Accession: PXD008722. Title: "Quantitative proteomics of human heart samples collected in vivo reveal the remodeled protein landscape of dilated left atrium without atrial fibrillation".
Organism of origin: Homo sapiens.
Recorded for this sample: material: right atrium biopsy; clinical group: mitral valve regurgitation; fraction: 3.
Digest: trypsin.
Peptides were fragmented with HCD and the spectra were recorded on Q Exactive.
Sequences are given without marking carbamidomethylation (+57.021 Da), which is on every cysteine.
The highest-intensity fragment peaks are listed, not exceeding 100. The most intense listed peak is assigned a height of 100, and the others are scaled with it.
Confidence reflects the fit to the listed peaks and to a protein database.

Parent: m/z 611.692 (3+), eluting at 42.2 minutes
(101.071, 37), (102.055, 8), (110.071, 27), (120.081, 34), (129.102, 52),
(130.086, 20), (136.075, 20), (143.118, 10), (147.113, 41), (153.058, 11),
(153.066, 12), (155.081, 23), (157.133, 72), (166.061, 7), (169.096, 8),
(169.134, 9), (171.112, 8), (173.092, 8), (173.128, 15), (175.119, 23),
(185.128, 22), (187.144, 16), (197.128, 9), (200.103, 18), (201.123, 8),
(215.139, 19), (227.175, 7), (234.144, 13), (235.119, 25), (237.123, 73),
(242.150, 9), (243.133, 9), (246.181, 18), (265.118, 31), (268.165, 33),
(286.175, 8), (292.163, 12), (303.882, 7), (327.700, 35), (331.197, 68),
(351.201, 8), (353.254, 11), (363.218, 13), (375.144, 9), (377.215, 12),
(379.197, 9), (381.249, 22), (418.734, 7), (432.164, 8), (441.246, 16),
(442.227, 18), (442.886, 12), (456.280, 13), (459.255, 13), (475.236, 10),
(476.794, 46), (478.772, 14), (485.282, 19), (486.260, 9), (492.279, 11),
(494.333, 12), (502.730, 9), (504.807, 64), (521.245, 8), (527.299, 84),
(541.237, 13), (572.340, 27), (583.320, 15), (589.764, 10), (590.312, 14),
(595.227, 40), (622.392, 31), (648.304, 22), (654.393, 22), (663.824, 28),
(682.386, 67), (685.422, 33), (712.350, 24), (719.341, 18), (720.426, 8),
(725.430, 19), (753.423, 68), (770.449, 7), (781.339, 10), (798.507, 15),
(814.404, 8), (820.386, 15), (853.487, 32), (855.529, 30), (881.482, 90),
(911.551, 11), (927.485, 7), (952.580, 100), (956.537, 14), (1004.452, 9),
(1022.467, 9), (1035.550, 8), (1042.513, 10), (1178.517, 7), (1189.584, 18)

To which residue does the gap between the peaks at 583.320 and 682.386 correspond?
The residue mass of valine (V) is 99.068, which matches the gap of 99.066.

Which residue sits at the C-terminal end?
K, that is, lysine.

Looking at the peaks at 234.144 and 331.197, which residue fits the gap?
The residue matching the gap of 97.053 is proline (P), residue mass 97.053.

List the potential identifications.
  SLREPVAQPGLLLQPSK - 0.99

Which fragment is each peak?
101.07,Imm-Q
102.06,Imm-E
129.10,y1-H2O+
130.09,y1-NH3+
147.11,y1+
173.13,a2+
201.12,b2+
234.14,y2+
268.17,internal-PVA
292.16,b5++
331.20,y3+
377.22,b7++
381.25,internal-PGLL
441.25,b8++
442.23,y4-NH3+
459.26,y4+
476.79,y9++
494.33,internal-PGLLL
572.34,y5+
583.32,b5+
622.39,internal-PGLLLQ
654.39,a6+
682.39,b6+
685.42,y6+
725.43,a7+
753.42,b7+
798.51,y7+
853.49,a8+
855.53,y8+
881.48,b8+
952.58,y9+
1035.55,b10+